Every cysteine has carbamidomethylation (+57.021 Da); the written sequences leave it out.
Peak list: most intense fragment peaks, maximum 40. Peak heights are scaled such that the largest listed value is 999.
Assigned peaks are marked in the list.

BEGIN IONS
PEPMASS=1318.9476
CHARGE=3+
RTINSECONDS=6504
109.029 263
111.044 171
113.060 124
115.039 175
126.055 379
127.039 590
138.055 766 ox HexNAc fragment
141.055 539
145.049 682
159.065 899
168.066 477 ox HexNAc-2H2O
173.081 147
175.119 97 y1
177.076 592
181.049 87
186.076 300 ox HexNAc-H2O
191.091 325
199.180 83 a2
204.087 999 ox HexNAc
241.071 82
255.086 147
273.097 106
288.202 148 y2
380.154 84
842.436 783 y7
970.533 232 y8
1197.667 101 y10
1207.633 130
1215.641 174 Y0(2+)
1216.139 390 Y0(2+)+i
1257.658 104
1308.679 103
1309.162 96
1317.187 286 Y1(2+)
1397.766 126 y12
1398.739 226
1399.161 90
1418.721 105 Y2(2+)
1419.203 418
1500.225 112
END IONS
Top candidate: LLSAGNFSAGDTVNIKPEQAELR with an N-glycan of about 1525 Da, composition not settled (confidence 90%)

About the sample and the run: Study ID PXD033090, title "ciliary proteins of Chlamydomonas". The material is from Chlamydomonas reinhardtii. Sample conditions: strain: 21gr (CC-1690, mt+); genotype: wild type; material: cilia. The enzyme used for digestion was trypsin. Fragmentation was carried out by HCD, with Q Exactive HF as the instrument.